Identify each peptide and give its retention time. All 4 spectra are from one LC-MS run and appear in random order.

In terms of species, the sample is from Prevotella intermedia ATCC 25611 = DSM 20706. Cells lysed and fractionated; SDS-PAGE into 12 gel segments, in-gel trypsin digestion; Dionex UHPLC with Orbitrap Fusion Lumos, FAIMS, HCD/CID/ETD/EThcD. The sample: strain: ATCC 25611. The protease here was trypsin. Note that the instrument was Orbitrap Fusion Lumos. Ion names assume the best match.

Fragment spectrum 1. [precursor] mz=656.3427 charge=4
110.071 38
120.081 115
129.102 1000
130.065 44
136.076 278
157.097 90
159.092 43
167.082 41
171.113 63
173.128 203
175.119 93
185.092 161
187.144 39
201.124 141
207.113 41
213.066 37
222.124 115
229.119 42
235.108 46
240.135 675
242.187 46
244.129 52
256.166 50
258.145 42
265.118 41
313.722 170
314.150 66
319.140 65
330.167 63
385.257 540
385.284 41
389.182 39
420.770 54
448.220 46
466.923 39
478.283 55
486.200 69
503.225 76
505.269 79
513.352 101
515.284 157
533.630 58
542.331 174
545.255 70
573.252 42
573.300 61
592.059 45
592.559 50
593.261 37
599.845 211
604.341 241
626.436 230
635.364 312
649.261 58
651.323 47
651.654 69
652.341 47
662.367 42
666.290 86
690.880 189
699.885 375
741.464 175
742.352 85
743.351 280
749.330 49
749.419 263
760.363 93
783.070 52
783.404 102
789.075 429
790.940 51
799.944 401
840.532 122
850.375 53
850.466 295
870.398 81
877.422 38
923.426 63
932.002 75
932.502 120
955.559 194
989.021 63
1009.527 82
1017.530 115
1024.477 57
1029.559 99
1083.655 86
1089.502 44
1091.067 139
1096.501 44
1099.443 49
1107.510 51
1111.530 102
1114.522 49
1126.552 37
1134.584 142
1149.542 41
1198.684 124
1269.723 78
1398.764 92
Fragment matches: {"y1 +R": 175.119, "y3 +PL": 385.257, "y4 +K": 513.352, "y5 +L": 626.436, "y5 2+": 313.722, "y6 +D": 741.464, "y7 +V": 840.532, "y7 2+": 420.770, "y8 +D": 955.559, "y8 2+": 478.283, "y9 +K": 1083.655, "y9 2+": 542.331, "y10 +N[Deamidated]": 1198.684, "y10 2+": 599.845, "y11 +A": 1269.723, "y11 2+": 635.364, "y12 +E": 1398.764, "y12 2+": 699.885, "y12 3+": 466.923, "y13 2+ +V": 749.419, "y14 2+ +T": 799.944, "y14 3+": 533.630, "y15 2+ +T": 850.466, "y16 2+ +Y": 932.002, "y17 2+ +N": 989.021, "y18 2+ +G": 1017.530, "y19 2+ +F": 1091.067, "y20 2+ +S": 1134.584, "y21 3+ +P": 789.075, "y21 4+": 592.059, "b2 +EK": 258.145, "b7": 760.363, "b8 +Y": 923.426, "b9 +T": 1024.477, "y12-H2O 2+": 690.880, "y14-H2O 2+": 790.940, "b2-H2O": 240.135, "b7-H2O": 742.352, "b10-H2O": 1107.510, "internal PS-CO": 157.097, "internal PS-H2O": 167.082, "internal TV-CO": 173.128, "internal PS": 185.092, "internal TV": 201.124, "internal SF-CO": 207.113, "internal VE": 229.119, "internal SF": 235.108, "internal LK": 242.187, "internal N[Deamidated]K": 244.129, "internal YT": 265.118, "internal FGN": 319.140, "internal TVE": 330.167, "internal PSFG": 389.182, "internal PSFGN": 503.225, "internal PSFGNY": 666.290, "imm. F": 120.081, "imm. Y": 136.076, "y16 2+ isotope": 932.502}
Top hit: EKPSFGNYTTVEAN[Deamidated]KDVDLKPLR [99%]
Recorded at 32.9 min

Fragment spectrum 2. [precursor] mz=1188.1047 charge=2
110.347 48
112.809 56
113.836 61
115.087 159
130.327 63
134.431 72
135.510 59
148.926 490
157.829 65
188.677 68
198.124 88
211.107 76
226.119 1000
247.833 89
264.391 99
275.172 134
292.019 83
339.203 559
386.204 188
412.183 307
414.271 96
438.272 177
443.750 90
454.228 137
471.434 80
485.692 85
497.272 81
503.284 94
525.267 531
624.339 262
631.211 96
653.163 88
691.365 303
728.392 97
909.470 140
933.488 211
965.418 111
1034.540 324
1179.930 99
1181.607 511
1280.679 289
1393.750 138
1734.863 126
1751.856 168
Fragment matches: {"y2 +QK": 275.172, "y4 +VQ[Deamidated]": 503.284, "y6 +ST": 691.365, "y8 +LE": 933.488, "y9 +T": 1034.540, "y10 +F": 1181.607, "y11 +V": 1280.679, "y12 +L": 1393.750, "y15 +EDN": 1751.856, "b4": 412.183, "b5 +L": 525.267, "b6 +V": 624.339, "y3-H2O": 386.204, "y15-NH3": 1734.863, "b9-NH3": 965.418, "a5": 497.272, "internal PQ-CO": 198.124, "internal PQ": 226.119, "internal PQL": 339.203, "internal PQLV": 438.272, "internal DPQL": 454.228}
Top hit: ADPQLVEDNLVFTLESTVQ[Deamidated]QK [95%]
Recorded at 58.0 min

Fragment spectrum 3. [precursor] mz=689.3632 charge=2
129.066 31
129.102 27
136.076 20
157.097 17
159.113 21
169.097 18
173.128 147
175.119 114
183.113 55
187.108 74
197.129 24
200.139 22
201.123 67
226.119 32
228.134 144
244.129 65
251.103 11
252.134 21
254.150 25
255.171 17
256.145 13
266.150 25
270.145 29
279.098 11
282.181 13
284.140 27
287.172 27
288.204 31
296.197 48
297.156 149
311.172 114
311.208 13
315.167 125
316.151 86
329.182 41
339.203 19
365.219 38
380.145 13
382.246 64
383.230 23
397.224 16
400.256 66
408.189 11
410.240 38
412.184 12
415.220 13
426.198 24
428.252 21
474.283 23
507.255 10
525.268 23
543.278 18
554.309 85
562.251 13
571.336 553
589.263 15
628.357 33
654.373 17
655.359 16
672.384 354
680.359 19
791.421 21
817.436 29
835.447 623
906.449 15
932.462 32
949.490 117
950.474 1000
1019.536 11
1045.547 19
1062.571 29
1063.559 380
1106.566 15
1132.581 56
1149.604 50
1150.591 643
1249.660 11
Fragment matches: {"y1 +R": 175.119, "y2 +L": 288.204, "y3 +W": 474.283, "y4 +P": 571.336, "y5 +T": 672.384, "y6 +Y": 835.447, "y7 +N[Deamidated]": 950.474, "y8 +L": 1063.559, "y9 +S": 1150.591, "y10 +V": 1249.660, "b2 +AG": 129.066, "b3 +V": 228.134, "b4 +S": 315.167, "b5 +L": 428.252, "b6 +N[Deamidated]": 543.278, "y4-NH3": 554.309, "y5-H2O": 654.373, "y5-NH3": 655.359, "y6-H2O": 817.436, "y7-H2O": 932.462, "y8-H2O": 1045.547, "y9-H2O": 1132.581, "b4-H2O": 297.156, "b5-H2O": 410.240, "b6-H2O": 525.268, "a3": 200.139, "a4": 287.172, "a5": 400.256, "precursor-H2O 2+": 680.359, "internal GV-CO": 129.102, "internal GV": 157.097, "internal VS-CO": 159.113, "internal VS-H2O": 169.097, "internal SL-CO": 173.128, "internal SL-H2O": 183.113, "internal VS": 187.108, "internal SL": 201.123, "internal GVS-H2O": 226.119, "internal GVS": 244.129, "internal N[Deamidated]Y-CO": 251.103, "internal PW-CO": 256.145, "internal N[Deamidated]Y": 279.098, "internal PW": 284.140, "internal SLN[Deamidated]": 316.151, "internal N[Deamidated]YT": 380.145, "internal PWL": 397.224, "internal VSLN[Deamidated]": 415.220, "imm. Y": 136.076}
Top hit: AGVSLN[Deamidated]YTPWLR [99%]
Recorded at 46.5 min

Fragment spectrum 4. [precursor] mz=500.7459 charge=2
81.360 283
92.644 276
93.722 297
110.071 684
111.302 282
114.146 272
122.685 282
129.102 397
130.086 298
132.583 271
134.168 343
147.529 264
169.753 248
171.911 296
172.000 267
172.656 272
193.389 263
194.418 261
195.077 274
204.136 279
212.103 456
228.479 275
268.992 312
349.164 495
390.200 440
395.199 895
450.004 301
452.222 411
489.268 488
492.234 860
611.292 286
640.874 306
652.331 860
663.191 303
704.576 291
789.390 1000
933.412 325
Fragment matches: {"y3 +NEK": 390.200, "y4 +V": 489.268, "y5 +Y": 652.331, "y6 +H": 789.390, "y6 2+": 395.199, "y7 2+ +N": 452.222, "b2 +PN": 212.103, "b3 +H": 349.164, "b5 +YV": 611.292, "y1-H2O": 129.102, "y1-NH3": 130.086, "b2-NH3": 195.077, "precursor-NH3 2+": 492.234, "imm. H": 110.071}
Top hit: PNHYVNEK [99%]
Recorded at 17.3 min